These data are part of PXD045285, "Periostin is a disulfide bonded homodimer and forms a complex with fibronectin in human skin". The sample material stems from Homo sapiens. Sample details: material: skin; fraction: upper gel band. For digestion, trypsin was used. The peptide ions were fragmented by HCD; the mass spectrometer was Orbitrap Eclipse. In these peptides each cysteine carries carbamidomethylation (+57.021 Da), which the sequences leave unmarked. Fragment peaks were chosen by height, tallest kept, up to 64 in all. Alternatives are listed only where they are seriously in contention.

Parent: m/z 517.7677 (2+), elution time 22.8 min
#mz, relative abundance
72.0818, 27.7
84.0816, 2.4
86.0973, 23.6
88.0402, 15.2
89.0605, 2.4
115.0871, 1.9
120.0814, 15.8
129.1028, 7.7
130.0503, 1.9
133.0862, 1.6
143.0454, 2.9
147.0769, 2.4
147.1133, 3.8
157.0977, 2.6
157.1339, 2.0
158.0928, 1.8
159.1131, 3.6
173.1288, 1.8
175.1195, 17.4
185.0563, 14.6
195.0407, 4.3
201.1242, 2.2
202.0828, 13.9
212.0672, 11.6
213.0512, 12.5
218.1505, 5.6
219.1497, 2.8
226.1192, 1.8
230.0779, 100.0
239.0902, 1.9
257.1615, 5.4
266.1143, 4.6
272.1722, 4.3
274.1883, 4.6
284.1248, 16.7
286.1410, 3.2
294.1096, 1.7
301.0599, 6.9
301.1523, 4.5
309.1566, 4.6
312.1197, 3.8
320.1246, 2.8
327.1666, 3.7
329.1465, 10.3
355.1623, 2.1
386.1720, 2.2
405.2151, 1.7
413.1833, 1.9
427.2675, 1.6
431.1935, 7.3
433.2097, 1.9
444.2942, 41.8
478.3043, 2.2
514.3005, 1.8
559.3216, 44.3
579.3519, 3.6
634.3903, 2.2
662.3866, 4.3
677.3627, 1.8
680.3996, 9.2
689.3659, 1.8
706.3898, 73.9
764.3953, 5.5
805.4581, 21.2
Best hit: DNVFDGLVR (near certain, 99%)
Mods: none; Chemical formula: C45H71N13O15; Monoisotopic mass: 1033.5193 Da; Precursor error: +1.5 ppm; Share of listed intensity explained: 74%; Bonds covered: 6 of 8; Observed mass: 1033.521 Da; Order not shown by the fragments: D1-N2, G6-L7
Fragment annotation: 230.0779 b2+, 706.3898 y6+, 559.3216 y5+, 444.2942 y4+, 72.0818 immonium V, 86.0973 immonium L/I, 805.4581 y7+, 175.1195 y1+, 120.0814 immonium F, 88.0402 a1+, 202.0828 a2+, 213.0512 b2-NH3+, 212.0672 b2-H2O+, 329.1465 b3+, 257.1615 y2-NH3+, 274.1883 y2+, 301.1523 a3+, 312.1197 b3-NH3+, 286.1410 int(DGL), 320.1246 int(FDG), 433.2097 int(FDGL), 689.3659 y6-NH3+, 158.0928 y1-NH3+, 427.2675 y4-NH3+